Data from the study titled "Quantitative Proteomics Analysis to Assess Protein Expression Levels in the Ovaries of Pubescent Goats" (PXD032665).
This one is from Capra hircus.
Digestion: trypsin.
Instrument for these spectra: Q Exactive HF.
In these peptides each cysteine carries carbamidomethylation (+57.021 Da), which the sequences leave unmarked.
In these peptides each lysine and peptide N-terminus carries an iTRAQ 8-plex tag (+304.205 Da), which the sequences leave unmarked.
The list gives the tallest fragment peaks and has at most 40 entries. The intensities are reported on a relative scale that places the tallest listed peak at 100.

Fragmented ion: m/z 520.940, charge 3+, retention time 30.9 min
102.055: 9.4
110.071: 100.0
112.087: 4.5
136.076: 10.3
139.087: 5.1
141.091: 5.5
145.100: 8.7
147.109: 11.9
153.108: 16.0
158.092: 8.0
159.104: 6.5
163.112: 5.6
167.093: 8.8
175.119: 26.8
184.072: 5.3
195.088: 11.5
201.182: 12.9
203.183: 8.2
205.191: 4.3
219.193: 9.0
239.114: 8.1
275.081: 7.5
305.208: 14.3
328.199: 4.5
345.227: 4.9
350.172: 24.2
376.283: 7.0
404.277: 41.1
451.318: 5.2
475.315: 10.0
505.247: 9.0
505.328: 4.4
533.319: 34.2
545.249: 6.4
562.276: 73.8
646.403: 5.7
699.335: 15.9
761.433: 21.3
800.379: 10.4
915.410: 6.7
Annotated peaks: [(175.12, "y1 +R"), (345.23, "y3 +GL"), (505.25, "y4 +C"), (562.28, "y5 +G"), (699.34, "y6 +H"), (350.17, "y6 2+"), (800.38, "y7 +T"), (915.41, "y8 +D"), (404.28, "b1 +V"), (533.32, "b2 +E"), (646.40, "b3 +L"), (761.43, "b4 +D"), (158.09, "y1-NH3"), (328.20, "y3-NH3"), (545.25, "y5-NH3"), (376.28, "a1"), (505.33, "a2"), (167.09, "HG-CO internal"), (195.09, "HG internal"), (239.11, "TH internal"), (275.08, "GCG internal"), (102.06, "Imm-E"), (110.07, "Imm-H"), (112.09, "Imm-R-NH3")]
Peptide call: VELDTHGCGLR [99%]
Mods: only the fixed ones; Monoisotopic mass: 1559.8033 Da; Explained intensity: 77%; Cleavages seen: 9 of 10; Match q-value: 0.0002; Neutral mass: 1559.798 Da